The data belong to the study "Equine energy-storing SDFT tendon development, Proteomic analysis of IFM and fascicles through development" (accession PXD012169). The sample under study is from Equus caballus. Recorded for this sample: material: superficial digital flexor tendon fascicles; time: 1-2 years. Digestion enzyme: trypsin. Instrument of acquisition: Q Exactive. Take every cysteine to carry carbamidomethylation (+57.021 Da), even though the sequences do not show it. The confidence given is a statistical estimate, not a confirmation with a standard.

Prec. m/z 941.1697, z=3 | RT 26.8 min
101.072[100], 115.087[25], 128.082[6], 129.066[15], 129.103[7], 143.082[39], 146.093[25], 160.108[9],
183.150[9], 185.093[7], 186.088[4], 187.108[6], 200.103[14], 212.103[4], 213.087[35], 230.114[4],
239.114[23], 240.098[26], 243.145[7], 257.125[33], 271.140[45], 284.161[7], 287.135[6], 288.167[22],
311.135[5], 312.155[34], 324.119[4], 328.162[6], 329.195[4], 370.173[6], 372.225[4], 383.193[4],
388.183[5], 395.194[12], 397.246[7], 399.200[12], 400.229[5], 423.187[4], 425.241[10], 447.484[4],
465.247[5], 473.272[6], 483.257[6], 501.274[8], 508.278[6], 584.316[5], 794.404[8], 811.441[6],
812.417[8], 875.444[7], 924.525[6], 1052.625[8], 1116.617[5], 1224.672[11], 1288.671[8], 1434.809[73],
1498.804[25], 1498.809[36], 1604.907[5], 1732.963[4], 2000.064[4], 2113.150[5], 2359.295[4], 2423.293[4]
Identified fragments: nothing assigned
Interpretation: not identified
Precursor neutral mass: 2820.487 Da